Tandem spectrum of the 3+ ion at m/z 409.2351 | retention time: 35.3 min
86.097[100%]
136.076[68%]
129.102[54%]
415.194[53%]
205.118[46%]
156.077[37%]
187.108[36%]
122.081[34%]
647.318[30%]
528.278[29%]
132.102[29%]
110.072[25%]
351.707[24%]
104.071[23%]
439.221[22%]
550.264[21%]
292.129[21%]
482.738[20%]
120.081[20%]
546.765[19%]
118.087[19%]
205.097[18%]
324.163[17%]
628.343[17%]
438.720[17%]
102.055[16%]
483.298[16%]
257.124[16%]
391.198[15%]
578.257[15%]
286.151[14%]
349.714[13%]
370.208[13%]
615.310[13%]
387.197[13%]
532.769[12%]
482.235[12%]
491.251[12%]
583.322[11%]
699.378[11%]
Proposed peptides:
1) RELESKILTH	secure
Modifications: none
Elemental formula: C53H92N16O17
Theoretical neutral mass: 1224.6826 Da
Backbone bonds with an ion: 6 of 9
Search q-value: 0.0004
Fragment assignments:
86.097[100%] = imm(L/I)
136.076[68%] = unknown
129.102[54%] = unknown
415.194[53%] = unknown
205.118[46%] = unknown
156.077[37%] = y1
187.108[36%] = unknown
122.081[34%] = unknown
647.318[30%] = unknown
528.278[29%] = b4
132.102[29%] = unknown
110.072[25%] = imm(H)
351.707[24%] = unknown
104.071[23%] = unknown
439.221[22%] = unknown
550.264[21%] = unknown
292.129[21%] = unknown
482.738[20%] = unknown
120.081[20%] = unknown
546.765[19%] = unknown
118.087[19%] = unknown
205.097[18%] = unknown
324.163[17%] = unknown
628.343[17%] = unknown
438.720[17%] = unknown
102.055[16%] = imm(E)
483.298[16%] = unknown
257.124[16%] = y2
391.198[15%] = unknown
578.257[15%] = unknown
286.151[14%] = b2
349.714[13%] = y6^2+
370.208[13%] = y3
615.310[13%] = b5
387.197[13%] = unknown
532.769[12%] = unknown
482.235[12%] = unknown
491.251[12%] = unknown
583.322[11%] = unknown
699.378[11%] = unknown

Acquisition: The sample material stems from Homo sapiens. The study asks how the aminopeptidase ERAP2 shapes the peptide repertoire presented by HLA-B*40:02, an MHC class I allele linked to ankylosing spondylitis. HLA-B*40:02-bound peptides from wild-type and CRISPR ERAP2-knockout C1R-B*40:02 transfectant cells were compared by label-free quantitative LC-MS/MS, with three independent preparations per cell line. Sample details: strain: HMy2.C1R transfected with HLA-B*40:02; material: B lymphoblastoid cells; extract: HLA class I-bound peptides (W6/32 immunoaffinity, acid elution). Sample preparation did not include digestion with a protease. Recorded with HCD fragmentation (instrument: Q Exactive).